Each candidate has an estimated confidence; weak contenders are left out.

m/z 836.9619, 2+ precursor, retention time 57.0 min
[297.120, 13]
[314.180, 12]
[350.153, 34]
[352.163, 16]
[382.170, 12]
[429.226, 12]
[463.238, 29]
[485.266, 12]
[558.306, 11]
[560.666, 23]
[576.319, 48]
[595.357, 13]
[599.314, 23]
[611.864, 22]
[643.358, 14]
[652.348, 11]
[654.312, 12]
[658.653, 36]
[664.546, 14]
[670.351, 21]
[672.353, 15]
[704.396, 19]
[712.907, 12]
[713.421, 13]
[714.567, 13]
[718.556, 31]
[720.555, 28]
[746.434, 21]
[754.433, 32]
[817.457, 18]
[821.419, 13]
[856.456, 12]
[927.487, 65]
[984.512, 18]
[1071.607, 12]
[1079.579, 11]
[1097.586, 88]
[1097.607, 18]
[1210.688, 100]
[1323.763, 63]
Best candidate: TALQNAASVAGLLITTE (99%)
Modified residues: none | Error: +2.9 ppm | Intensity explained: 58% | Bond coverage: 8 of 16 | Species: Caulobacter vibrioides | Observed mass: 1671.909 Da | Specificity: one end was not made by the enzyme | Residues whose order the peaks leave open: T1-A6, S8-V9, T15-E17
Assignments:
b13	1210.688
b12	1097.586
b10	927.487
b14	1323.763
y5	576.319
y3	350.153
y4	463.238
b6	599.314
y7	746.434
b7	670.351
y8	817.457
b11	984.512
b9	856.456
y5-H2O	558.306
b7-H2O	652.348
b12-H2O	1079.579

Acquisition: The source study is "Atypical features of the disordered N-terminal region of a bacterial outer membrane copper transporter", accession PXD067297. Sample source (organism): Caulobacter vibrioides NA1000. Recorded for this sample: strain: NA1000; medium: PYE. Digestion enzyme: trypsin. The mass spectrometer used for acquisition was timsTOF Pro.